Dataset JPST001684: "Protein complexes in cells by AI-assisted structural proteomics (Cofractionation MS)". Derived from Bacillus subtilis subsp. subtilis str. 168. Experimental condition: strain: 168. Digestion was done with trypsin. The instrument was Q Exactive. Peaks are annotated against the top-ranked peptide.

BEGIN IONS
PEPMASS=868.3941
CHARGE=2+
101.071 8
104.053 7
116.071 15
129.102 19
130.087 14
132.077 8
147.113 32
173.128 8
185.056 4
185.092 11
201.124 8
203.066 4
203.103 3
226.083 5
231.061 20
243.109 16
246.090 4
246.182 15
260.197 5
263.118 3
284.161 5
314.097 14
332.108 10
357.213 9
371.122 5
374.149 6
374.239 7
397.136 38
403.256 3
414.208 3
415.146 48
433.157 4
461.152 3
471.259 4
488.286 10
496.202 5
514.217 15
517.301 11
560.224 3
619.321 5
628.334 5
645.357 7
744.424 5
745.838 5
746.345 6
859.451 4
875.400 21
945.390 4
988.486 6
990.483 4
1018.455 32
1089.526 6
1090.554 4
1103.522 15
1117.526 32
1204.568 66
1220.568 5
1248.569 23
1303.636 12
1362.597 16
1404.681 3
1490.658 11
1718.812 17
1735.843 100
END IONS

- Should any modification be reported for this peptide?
  Yes. Reportable: methylation on E13.

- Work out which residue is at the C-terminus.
  K (lysine).

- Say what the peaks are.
  147.11 = y1, 260.20 = y2, 403.26 = y3, 517.30 = y4, 645.36 = y5, 744.42 = y6, 859.45 = y7, 988.49 = y8, 1103.52 = y9, 1204.57 = y10, 1303.64 = y11, 1404.68 = y12, 231.06 = b2, 332.11 = b3, 433.16 = b4, 129.10 = y1-H2O, 130.09 = y1-NH3, 628.33 = y5-NH3, 314.10 = b3-H2O, 415.15 = b4-H2O, 514.22 = b5-H2O, 203.07 = a2, 461.15 = internal TDED, 101.07 = Q immonium

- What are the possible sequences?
  1) DDTTVTDEDVQNE[Methyl]LK (probable, 90%)

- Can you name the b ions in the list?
  b2, b3 and b4.

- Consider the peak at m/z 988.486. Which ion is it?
  The ion at m/z 988.486 is y8, corresponding to the last 8 residues (EDVQNELK), charge 1+.

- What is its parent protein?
  Trigger factor (tig, P80698), residues 129 to 143.

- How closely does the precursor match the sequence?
  m/z (calc) = 868.3971; error = -3.4 ppm.